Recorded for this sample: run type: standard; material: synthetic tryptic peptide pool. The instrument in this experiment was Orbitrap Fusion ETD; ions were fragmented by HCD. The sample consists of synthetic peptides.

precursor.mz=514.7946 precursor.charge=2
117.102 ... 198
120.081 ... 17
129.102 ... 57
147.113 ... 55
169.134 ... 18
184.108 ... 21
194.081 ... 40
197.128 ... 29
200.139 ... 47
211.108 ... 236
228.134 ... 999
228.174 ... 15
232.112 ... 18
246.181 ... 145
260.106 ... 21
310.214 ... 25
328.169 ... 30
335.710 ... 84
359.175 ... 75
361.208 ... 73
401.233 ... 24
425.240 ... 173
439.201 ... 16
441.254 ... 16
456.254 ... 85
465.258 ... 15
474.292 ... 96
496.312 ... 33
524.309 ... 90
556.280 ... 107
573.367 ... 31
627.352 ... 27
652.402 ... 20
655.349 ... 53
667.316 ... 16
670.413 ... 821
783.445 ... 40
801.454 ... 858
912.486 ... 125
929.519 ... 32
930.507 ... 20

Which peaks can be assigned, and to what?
{"147.113": "y1", "246.181": "y2", "361.208": "y3", "474.292": "y4", "670.413": "y6", "335.710": "y6(2+)", "801.454": "y7", "401.233": "y7(2+)", "929.519": "y8", "465.258": "y8(2+)", "228.134": "b2", "359.175": "b3", "129.102": "y1-18", "228.174": "y2-18", "652.402": "y6-18", "783.445": "y7-18", "912.486": "y8-17", "456.254": "y8-18(2+)", "211.108": "b2-17", "439.201": "b4-17", "200.139": "a2", "169.134": "int. PV-28", "197.128": "int. PV", "232.112": "int. QM-28", "260.106": "int. QM", "310.214": "int. PVL", "328.169": "int. MPV", "425.240": "int. PVLD", "441.254": "int. MPVL", "524.309": "int. PVLDV", "930.507": "y8 isotope"}

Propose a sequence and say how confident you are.
VQMPVLDVK 0.99

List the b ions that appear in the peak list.
b2 and b3.

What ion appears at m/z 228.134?
Peak m/z 228.134 -> b2: the first 2 residues (VQ), charge 1+.

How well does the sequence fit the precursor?
Error +1.0 ppm vs. calculated m/z 514.7941.

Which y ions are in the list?
y1, y2, y3, y4, y6, y7 and y8.